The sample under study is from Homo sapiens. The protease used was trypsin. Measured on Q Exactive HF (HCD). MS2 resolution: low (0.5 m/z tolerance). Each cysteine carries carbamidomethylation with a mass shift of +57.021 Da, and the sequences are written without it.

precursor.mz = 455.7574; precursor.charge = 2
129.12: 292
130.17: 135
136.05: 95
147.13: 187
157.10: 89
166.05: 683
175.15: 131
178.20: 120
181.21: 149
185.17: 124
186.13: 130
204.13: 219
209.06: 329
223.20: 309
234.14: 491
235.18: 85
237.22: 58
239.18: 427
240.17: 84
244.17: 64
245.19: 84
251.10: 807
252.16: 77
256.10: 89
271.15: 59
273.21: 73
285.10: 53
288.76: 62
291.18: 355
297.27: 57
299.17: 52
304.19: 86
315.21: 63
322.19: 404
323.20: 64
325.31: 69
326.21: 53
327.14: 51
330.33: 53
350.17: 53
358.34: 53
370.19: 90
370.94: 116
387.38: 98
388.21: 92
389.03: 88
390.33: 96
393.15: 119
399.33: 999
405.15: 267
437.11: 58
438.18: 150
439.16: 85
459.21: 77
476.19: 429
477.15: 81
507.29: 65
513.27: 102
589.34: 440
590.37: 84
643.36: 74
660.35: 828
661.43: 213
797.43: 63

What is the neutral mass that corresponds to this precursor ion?
(m/z − 1.00728) × 2 = 909.500 Da.

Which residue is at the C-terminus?
Lysine (K).

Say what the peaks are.
y8^2+	399.33
y7	660.35
b2	251.10
y6	589.34
y5	476.19
b3	322.19
y3	291.18
a2	223.20
y1-H2O	129.12
y4	405.15
y2	204.13
y7 isotope	661.43
y1	147.13
y2-H2O	186.13
b3-H2O	304.19
y6 isotope	590.37
y5 isotope	477.15
y5-NH3	459.21
y7-NH3	643.36
y3-H2O	273.21
y8	797.43

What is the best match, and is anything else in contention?
IHAIANSGK (confident)

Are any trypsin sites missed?
None were missed.

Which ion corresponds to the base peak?
Identity of m/z 399.33: y8^2+ - the last 8 residues (HAIANSGK), charge 2+.

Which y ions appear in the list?
y1, y2, y3, y4, y5, y6, y7 and y8.

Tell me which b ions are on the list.
b2 and b3.